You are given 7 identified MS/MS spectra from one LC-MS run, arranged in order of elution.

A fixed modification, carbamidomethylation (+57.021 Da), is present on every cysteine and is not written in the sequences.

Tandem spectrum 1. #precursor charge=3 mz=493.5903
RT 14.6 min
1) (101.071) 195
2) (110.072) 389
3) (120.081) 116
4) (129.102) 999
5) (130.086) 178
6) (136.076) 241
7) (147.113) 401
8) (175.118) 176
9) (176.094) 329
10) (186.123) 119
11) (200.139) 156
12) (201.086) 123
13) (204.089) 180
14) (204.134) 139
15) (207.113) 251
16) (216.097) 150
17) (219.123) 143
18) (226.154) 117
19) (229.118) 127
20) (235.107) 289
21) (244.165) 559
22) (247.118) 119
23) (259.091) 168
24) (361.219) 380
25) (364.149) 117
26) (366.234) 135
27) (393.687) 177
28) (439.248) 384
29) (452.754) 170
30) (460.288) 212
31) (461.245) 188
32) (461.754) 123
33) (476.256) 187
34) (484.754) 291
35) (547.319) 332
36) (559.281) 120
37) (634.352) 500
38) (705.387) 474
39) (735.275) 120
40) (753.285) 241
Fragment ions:
mz,ion
175.118,y1+
361.219,y3+
460.288,y4+
547.319,y5+
634.352,y6+
705.387,y7+
200.139,b2+
559.281,b6+
120.081,b3-H2O++
207.113,b5-H2O++
101.071,immonium Q
Plausible peptides:
1. AKGSSQSQASSVVSR (confidence 99%)

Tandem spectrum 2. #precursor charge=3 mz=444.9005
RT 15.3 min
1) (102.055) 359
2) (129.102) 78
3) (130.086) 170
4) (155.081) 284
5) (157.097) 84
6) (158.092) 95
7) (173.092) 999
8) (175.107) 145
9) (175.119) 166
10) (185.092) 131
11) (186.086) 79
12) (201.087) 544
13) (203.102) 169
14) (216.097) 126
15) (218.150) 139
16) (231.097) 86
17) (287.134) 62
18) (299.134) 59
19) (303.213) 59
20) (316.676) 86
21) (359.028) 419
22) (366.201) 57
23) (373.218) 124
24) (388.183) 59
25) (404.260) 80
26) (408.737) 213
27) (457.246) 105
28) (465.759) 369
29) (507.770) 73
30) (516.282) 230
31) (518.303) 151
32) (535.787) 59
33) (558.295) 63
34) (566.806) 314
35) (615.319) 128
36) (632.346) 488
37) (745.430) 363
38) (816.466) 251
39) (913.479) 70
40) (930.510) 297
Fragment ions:
mz,ion
175.119,y1+
303.213,y2+
404.260,y3+
518.303,y4+
632.346,y5+
316.676,y5++
745.430,y6+
373.218,y6++
816.466,y7+
408.737,y7++
930.510,y8+
465.759,y8++
516.282,y9++
566.806,y10++
201.087,b2+
158.092,y1-NH3+
615.319,y5-NH3+
913.479,y8-NH3+
457.246,y8-NH3++
507.770,y9-NH3++
558.295,y10-NH3++
173.092,a2+
175.107,internal TT-CO
185.092,internal TT-H2O
186.086,internal NA
203.102,internal TT
216.097,internal TN
231.097,internal ET
287.134,internal TNA
388.183,internal TTNA
102.055,immonium E
Plausible peptides:
1. AETTNALNNTKR (confidence 99%)

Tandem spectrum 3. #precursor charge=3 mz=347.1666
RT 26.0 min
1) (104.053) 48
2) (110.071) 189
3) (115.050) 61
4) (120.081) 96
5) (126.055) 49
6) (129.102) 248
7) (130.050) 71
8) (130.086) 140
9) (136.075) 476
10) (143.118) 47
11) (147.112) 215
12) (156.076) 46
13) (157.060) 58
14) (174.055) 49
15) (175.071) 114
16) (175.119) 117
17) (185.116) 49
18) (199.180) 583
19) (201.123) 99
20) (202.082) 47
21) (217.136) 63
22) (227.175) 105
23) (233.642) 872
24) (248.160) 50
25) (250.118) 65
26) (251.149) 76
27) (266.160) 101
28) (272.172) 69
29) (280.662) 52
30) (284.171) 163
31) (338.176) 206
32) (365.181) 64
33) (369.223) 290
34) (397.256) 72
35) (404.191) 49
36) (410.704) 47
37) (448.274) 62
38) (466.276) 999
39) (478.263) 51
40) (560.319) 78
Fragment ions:
mz,ion
147.112,y1+
284.171,y2+
397.256,y3+
560.319,y4+
280.662,y4++
129.102,y1-H2O+
130.086,y1-NH3+
266.160,y2-H2O+
410.704,y6-NH3++
175.071,a2+
110.071,immonium H
136.075,immonium Y
Plausible peptides:
1. DSNYYIHK (confidence 99%)

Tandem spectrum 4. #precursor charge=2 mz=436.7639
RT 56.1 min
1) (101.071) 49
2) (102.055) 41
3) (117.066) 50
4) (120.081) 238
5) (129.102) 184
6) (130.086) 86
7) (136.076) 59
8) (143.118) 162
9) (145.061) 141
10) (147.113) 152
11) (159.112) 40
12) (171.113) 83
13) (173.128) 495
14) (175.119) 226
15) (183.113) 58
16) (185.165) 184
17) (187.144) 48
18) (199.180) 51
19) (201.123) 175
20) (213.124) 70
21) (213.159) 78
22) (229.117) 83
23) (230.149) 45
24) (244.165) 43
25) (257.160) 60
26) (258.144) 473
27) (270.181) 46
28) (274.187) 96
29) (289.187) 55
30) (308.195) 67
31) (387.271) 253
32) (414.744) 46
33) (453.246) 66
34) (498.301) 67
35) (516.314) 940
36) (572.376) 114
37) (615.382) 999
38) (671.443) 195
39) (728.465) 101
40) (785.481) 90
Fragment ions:
mz,ion
175.119,y1+
274.187,y2+
387.271,y3+
516.314,y4+
615.382,y5+
308.195,y5++
728.465,y6+
785.481,y7+
145.061,b2+
258.144,b3+
257.160,y2-NH3+
498.301,y4-H2O+
117.066,a2+
230.149,a3+
143.118,internal GL-CO
171.113,internal GL
185.165,internal LV-CO
201.123,internal VE-CO
213.159,internal LV
229.117,internal VE
270.181,internal GLV
102.055,immonium E
Plausible peptides:
1. SGLVEIVR (confidence 99%)

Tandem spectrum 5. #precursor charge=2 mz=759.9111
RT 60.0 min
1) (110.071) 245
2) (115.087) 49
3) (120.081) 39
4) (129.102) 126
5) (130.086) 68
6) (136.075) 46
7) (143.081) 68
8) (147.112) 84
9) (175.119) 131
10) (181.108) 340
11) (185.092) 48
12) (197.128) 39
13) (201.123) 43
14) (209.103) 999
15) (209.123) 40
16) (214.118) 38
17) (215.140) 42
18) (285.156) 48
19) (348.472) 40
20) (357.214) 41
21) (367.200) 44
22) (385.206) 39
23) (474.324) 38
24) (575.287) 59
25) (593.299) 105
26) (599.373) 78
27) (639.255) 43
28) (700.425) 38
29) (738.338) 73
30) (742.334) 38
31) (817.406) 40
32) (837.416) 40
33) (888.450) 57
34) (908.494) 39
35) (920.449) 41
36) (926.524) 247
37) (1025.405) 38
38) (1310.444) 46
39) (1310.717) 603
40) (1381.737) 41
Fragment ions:
mz,ion
147.112,y1+
599.373,y5+
700.425,y6+
926.524,y8+
1310.717,y12+
1381.737,y13+
209.103,b2+
593.299,b6+
920.449,b9+
129.102,y1-H2O+
130.086,y1-NH3+
908.494,y8-H2O+
575.287,b6-H2O+
181.108,a2+
197.128,internal VP
385.206,internal PTSV
110.071,immonium H
Plausible peptides:
1. HAPTSVPETPELLK (confidence 90%)

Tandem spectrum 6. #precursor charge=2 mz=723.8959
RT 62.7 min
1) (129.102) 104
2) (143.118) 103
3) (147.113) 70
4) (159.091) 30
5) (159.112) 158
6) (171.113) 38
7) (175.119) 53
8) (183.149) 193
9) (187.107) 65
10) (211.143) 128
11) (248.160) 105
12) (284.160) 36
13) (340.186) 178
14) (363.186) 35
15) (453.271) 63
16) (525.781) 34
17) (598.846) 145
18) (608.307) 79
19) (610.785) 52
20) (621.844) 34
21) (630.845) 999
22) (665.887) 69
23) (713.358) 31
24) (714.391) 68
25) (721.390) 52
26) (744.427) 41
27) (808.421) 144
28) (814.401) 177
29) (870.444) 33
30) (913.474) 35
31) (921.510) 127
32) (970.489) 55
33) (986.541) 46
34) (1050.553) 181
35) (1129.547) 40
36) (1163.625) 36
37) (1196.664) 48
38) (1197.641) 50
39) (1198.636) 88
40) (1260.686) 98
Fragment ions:
mz,ion
147.113,y1+
608.307,y5+
721.390,y6+
808.421,y7+
921.510,y8+
1050.553,y9+
525.781,y9++
1163.625,y10+
1260.686,y11+
630.845,y11++
187.107,b2+
284.160,b3+
129.102,y1-H2O+
744.427,y7-CH4SO+
598.846,y11-CH4SO++
621.844,y11-H2O++
159.112,a2+
143.118,internal IG-CO
171.113,internal IG
183.149,internal PI-CO
211.143,internal PI
340.186,internal PIE
453.271,internal PIEI
Plausible peptides:
1. SVPIEISIGEM[Oxidation]KK (confidence 99%)

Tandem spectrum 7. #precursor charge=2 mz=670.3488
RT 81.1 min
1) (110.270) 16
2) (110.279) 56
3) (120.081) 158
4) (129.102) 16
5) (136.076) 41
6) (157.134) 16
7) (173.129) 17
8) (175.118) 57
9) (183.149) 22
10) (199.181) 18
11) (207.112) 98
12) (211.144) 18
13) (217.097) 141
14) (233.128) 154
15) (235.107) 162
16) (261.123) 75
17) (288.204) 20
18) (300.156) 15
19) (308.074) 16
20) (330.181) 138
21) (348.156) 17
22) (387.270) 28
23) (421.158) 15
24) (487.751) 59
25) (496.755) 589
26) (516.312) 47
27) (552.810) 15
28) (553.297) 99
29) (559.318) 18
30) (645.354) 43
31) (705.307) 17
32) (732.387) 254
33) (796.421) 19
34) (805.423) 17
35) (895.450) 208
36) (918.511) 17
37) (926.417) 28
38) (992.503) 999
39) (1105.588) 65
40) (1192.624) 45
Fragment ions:
mz,ion
175.118,y1+
288.204,y2+
387.270,y3+
516.312,y4+
645.354,y5+
732.387,y6+
895.450,y7+
992.503,y8+
496.755,y8++
1105.588,y9+
553.297,y9++
1192.624,y10+
235.107,b2+
487.751,y8-H2O++
217.097,b2-H2O+
330.181,b3-H2O+
207.112,a2+
183.149,internal LP-CO
211.144,internal LP
233.128,internal PY-CO
261.123,internal PY
348.156,internal PYS
705.307,internal PYSEEV
120.081,immonium F
136.076,immonium Y
Plausible peptides:
1. FSLPYSEEVIR (confidence 99%)

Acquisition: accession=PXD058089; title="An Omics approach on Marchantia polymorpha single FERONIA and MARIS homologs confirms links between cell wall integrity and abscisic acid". This one is from Marchantia polymorpha. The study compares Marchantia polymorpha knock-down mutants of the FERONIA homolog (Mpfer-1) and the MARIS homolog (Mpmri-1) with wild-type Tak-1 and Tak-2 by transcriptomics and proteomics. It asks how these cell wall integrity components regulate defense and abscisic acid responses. Conditions of this sample: run type: fraction series; material: thallus with rhizoids; pooled conditions: Tak-1, Tak-2, Mpfer-1, Mpmri-1; extract: strong cation exchange fractionation; fraction: SCX fraction 7. Digestion: trypsin. Instrument: Q Exactive Plus, HCD.